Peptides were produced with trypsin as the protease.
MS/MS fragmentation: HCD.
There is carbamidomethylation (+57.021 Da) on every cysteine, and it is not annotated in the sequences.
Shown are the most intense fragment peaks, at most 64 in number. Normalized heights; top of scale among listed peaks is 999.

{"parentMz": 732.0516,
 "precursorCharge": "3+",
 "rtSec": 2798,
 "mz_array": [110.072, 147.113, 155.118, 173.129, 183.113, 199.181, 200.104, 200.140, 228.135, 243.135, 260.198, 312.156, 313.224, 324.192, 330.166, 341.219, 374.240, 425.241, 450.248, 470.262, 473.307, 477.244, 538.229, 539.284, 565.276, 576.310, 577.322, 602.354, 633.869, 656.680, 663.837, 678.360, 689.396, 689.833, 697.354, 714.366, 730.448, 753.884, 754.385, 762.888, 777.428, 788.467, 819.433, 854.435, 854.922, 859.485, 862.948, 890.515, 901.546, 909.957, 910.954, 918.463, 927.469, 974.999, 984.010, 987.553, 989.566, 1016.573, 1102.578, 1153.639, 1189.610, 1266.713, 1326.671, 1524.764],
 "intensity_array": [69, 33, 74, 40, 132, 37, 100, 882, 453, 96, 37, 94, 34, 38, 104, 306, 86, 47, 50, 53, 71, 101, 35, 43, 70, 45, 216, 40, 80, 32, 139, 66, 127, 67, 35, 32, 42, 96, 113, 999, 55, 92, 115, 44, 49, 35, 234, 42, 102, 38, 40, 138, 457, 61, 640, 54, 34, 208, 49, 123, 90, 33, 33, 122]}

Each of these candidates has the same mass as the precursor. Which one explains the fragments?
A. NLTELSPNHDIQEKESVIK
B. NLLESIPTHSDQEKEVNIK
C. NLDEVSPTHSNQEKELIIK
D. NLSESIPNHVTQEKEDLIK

B. Tally of matched b and y ions: 4 for A, 23 for B, 4 for C and 4 for D.

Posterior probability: 99%
Peak labels: 147.113 y1; 260.198 y2; 374.240 y3; 473.307 y4; 602.354 y5; 730.448 y6; 859.485 y7; 987.553 y8; 1102.578 y9; 1189.610 y10; 1326.671 y11; 663.837 y11^2+; 714.366 y12^2+; 1524.764 y13; 762.888 y13^2+; 819.433 y14^2+; 862.948 y15^2+; 927.469 y16^2+; 984.010 y17^2+; 228.135 b2; 341.219 b3; 470.262 b4; 910.954 b16^2+; 753.884 y13-H2O^2+; 854.435 y15-NH3^2+; 918.463 y16-H2O^2+; 974.999 y17-H2O^2+; 324.192 b3-NH3; 539.284 b5-H2O; 200.140 a2; 313.224 a3; 243.135 internal LE; 312.156 internal LES-H2O; 330.166 internal LES; 538.229 internal PTHSD; 110.072 imm(H); 754.385 y13-H2O^2+ iso1